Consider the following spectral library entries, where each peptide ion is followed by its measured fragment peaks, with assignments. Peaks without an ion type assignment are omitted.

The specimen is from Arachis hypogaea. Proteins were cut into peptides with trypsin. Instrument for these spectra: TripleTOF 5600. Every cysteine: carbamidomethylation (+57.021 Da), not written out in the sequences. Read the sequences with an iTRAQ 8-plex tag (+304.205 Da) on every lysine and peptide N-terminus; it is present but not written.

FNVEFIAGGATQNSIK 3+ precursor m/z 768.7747
424.290 / 5% a1
451.319 / 66% y1
452.282 / 25% b1
538.319 / 4% a2
564.405 / 19% y2
566.321 / 43% b2
637.406 / 10% a3
651.441 / 10% y3
665.386 / 40% b3
748.454 / 9% y4-NH3
777.409 / 5% b4-NH3
794.448 / 100% b4
875.516 / 4% y5-H2O
876.517 / 5% y5-NH3
913.516 / 8% a5
941.511 / 56% b5
977.565 / 3% y6-NH3
994.594 / 5% y6
1054.600 / 6% b6
1125.626 / 7% b7
1179.665 / 5% y9
1182.651 / 3% b8
1232.706 / 7% y10-H2O
1250.694 / 4% y10
1310.718 / 4% b10
P(correct): 0.99

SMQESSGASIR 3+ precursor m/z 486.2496
216.096 / 21% int SGA
303.130 / 12% int SSGA
358.212 / 21% y3-NH3
392.245 / 100% b1
429.249 / 8% y4-NH3
446.269 / 31% y4
495.284 / 19% a2
503.296 / 88% y5
505.281 / 29% b2-H2O
523.287 / 35% b2
590.323 / 72% y6
651.337 / 17% b3
677.367 / 73% y7
780.389 / 29% b4
788.393 / 22% y8-H2O
806.398 / 35% y8
P(correct): 0.99

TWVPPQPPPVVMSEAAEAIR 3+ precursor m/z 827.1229
159.096 / 22% imm. W
323.174 / 48% int PPQ
359.246 / 13% y3
406.258 / 33% b1
559.323 / 10% y5
564.338 / 14% a2
630.362 / 37% y6
663.405 / 32% a3
685.370 / 14% y13++
691.398 / 100% b3
821.461 / 11% p-NH3+++
977.472 / 24% y9
995.585 / 9% b6-H2O
1076.561 / 42% y10
1093.610 / 11% b7-NH3
1175.602 / 17% y11
1272.675 / 13% y12
1369.733 / 38% y13
1466.770 / 9% y14
P(correct): 0.99

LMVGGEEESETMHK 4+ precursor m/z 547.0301
360.215 / 9% y3++
390.294 / 17% a1
418.288 / 100% b1
451.317 / 76% y1
549.334 / 59% b2
588.368 / 22% y2
647.813 / 8% y8++
648.406 / 17% b3
705.438 / 10% b4
762.438 / 10% b5
820.460 / 11% y4
1018.525 / 11% y6-H2O
1036.536 / 16% y6
1537.725 / 12% y11
P(correct): 0.99